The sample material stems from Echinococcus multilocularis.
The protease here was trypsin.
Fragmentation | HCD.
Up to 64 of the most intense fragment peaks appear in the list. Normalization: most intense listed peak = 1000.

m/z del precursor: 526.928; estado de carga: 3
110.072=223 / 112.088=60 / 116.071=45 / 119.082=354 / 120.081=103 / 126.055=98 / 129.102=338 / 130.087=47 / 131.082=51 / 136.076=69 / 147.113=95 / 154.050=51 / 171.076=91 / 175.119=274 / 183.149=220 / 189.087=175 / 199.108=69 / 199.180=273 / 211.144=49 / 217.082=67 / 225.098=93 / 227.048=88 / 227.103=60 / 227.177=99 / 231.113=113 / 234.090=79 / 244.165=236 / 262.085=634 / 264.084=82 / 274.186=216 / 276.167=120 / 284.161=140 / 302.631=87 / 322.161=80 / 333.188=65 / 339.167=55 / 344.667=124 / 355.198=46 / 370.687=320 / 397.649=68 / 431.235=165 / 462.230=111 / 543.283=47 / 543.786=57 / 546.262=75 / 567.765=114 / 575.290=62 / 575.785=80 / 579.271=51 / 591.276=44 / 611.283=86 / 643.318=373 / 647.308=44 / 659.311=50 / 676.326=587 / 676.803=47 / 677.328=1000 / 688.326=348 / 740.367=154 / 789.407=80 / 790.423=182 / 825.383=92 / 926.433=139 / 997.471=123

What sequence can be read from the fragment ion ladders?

A neutral mass of 1577.762 Da follows from the precursor at m/z 526.928 with charge 3+.

The y-ion series, read from the C-terminus, with a start of 19.018 (water plus a proton):
y1 175.119: +156.101 = R
y2 276.167: +101.048 = T
y3 333.188: +57.021 = G
y4 462.230: +129.042 = E
y5 591.276: +129.046 = E
y6 688.326: +97.050 = P
y7 825.383: +137.057 = H
y8 926.433: +101.050 = T
y9 997.471: +71.038 = A
What remains between the final y ion and the whole peptide (MH+)? 581.30 = residues left unassigned

Combined: [gap 581.30]ATHPEEGTR. These steps give only the mass of each gap.

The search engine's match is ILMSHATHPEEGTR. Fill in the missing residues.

581.30 = ILMSH (calculated 581.300)
Whole peptide: calculated 1577.762 Da, measured 1577.762.

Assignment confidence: very high
Matched peaks: imm H 110.072 | imm R-NH3 112.088 | y1 175.119 | a2 199.180 | b2 227.177 | y2 276.167 | y3 333.188 | y6²⁺ 344.667 | y4 462.230 | y10²⁺ 567.765 | y5 591.276 | y11²⁺ 611.283 | y12²⁺ 676.803 | y6 688.326 | y7 825.383 | y8 926.433 | y9 997.471